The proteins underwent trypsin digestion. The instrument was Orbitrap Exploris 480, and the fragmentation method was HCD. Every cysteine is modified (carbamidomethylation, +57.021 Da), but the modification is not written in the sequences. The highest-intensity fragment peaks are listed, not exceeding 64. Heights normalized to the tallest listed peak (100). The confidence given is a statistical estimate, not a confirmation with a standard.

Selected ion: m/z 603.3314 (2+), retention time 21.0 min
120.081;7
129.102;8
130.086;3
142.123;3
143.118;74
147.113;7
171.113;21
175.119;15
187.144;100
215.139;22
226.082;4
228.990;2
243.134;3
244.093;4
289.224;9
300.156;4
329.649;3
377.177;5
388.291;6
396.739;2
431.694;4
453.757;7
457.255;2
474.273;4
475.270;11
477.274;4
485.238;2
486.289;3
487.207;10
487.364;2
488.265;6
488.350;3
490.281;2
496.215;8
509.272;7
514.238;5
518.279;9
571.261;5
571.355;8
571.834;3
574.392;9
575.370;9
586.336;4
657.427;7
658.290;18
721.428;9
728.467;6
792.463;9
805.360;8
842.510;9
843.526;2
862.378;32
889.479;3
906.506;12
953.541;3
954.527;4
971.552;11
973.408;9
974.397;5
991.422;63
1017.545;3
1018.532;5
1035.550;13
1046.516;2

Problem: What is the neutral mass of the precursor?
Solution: 1204.648 Da, obtained as 2 × (m/z − 1.00728).

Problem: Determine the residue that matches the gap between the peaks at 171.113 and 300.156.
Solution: The two peaks differ by 129.043; this matches glutamate (E), residue mass 129.043.

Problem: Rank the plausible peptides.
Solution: GIENAM[Oxidation]SVVK[Methyl]K, probability 90%

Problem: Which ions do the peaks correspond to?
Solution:
143.118 → a2
171.113 → b2
1035.550 → y9
906.506 → y8
971.552 → y9-CH4SO
289.224 → y2
518.279 → y9^2
792.463 → y7
574.392 → y5
721.428 → y6
842.510 → y8-CH4SO
129.102 → y1-H2O
509.272 → y9-H2O^2
147.113 → y1
453.757 → y8^2
657.427 → y6-CH4SO
728.467 → y7-CH4SO
388.291 → y3
1018.532 → y9-NH3
300.156 → b3
130.086 → y1-NH3
889.479 → y8-NH3
1017.545 → y9-H2O
485.238 → b5
396.739 → y7^2
487.364 → y4